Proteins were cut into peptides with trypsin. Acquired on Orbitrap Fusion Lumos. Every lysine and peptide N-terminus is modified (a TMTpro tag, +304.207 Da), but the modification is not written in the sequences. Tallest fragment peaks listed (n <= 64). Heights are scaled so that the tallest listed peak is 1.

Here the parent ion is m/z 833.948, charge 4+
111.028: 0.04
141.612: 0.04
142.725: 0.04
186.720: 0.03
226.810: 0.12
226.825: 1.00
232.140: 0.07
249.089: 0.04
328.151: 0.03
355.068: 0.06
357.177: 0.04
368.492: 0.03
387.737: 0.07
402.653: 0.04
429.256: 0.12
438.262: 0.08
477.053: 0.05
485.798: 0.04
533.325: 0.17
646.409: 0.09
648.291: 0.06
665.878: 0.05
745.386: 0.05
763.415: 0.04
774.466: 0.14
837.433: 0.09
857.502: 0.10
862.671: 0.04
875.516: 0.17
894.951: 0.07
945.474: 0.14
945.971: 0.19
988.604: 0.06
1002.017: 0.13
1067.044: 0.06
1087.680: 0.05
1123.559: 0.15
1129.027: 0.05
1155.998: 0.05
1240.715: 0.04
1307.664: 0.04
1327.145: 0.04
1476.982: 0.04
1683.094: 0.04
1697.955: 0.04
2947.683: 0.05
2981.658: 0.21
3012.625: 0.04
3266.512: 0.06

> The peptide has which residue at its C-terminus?
Residue: arginine (R).

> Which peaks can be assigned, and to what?
y2	232.140
y6	648.291
y12++	837.433
y13++	894.951
y14++	945.474
y15++	1002.017
y17++	1123.559
b2	533.325
b3	646.409
b4	774.466
b5	875.516
b6	988.604
b5-H2O	857.502
internal NEI	357.177
y14++ iso1	945.971

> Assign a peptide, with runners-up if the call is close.
VELQTLVNEITDSETYKITEADGR
How sure: 0.99

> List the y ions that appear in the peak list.
y2, y6, y12, y13, y14, y15 and y17.